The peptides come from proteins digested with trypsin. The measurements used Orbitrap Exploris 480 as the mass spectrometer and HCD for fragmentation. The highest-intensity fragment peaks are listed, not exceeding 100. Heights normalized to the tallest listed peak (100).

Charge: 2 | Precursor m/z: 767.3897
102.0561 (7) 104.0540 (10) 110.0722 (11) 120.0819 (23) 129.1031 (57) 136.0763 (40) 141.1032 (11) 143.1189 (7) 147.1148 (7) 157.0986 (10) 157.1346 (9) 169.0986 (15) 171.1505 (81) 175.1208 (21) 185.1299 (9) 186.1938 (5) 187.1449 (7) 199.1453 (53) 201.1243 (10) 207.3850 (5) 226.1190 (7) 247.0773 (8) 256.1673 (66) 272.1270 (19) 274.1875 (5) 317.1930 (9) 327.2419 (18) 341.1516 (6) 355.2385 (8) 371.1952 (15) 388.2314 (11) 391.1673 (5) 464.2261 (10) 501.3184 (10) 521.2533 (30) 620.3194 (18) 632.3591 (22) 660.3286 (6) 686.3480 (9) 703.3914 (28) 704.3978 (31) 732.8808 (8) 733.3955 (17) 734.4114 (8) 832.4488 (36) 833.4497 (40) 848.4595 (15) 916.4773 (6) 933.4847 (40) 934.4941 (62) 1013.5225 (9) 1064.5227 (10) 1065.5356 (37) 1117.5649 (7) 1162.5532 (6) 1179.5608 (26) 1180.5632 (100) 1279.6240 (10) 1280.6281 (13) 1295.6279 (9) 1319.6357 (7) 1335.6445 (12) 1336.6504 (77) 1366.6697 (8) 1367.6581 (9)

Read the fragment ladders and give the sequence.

Neutral mass 1532.765 Da (precursor m/z 767.3897, 2+).

From a start of water plus a proton (19.018), the y ions read from the C-terminal end:
y1 175.1208: +156.1030 = R
y3 317.1930: +142.0722 = maybe A + A
y4 388.2314: +71.0384 = A
y5 501.3184: +113.0870 = L/I
y6 632.3591: +131.0407 = M
y7 703.3914: +71.0323 = A
y8 832.4488: +129.0574 = E
y9 933.4847: +101.0359 = T
y10 1064.5227: +131.0380 = M
y11 1179.5608: +115.0381 = D
y? 1335.6445: +156.0837 = a gap consistent with R, or G + V
Final y -> MH+: 198.13 = maybe V + V

b series from the N-terminal end, starting value H+ (1.007):
b2 199.1453: +198.1380 = maybe V + V
b3 256.1673: +57.0220 = G
b4 355.2385: +99.0712 = V

Result: (198.1380 Da)GVDMTEAMLA(142.0722 Da)R, incomplete where a mass is shown. Mass does not tell L from I, so L stands for either.

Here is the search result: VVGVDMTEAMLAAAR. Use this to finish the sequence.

198.1380: VV, 198.137 by calculation
142.0722: AA, 142.074 by calculation
Its calculated mass is 1532.769 Da, and the precursor gives 1532.765.

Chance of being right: 0.90
Labelled peaks: 102.0561 [imm(E)] | 104.0540 [imm(M)] | 171.1505 [a2] | 175.1208 [y1] | 199.1453 [b2] | 256.1673 [b3] | 272.1270 [int(GVD)] | 317.1930 [y3] | 327.2419 [a4] | 355.2385 [b4] | 371.1952 [int(VGVD)] | 388.2314 [y4] | 501.3184 [y5] | 632.3591 [y6] | 703.3914 [y7] | 832.4488 [y8] | 916.4773 [y9-17] | 933.4847 [y9] | 1064.5227 [y10] | 1162.5532 [y11-17] | 1179.5608 [y11] | 1335.6445 [y13]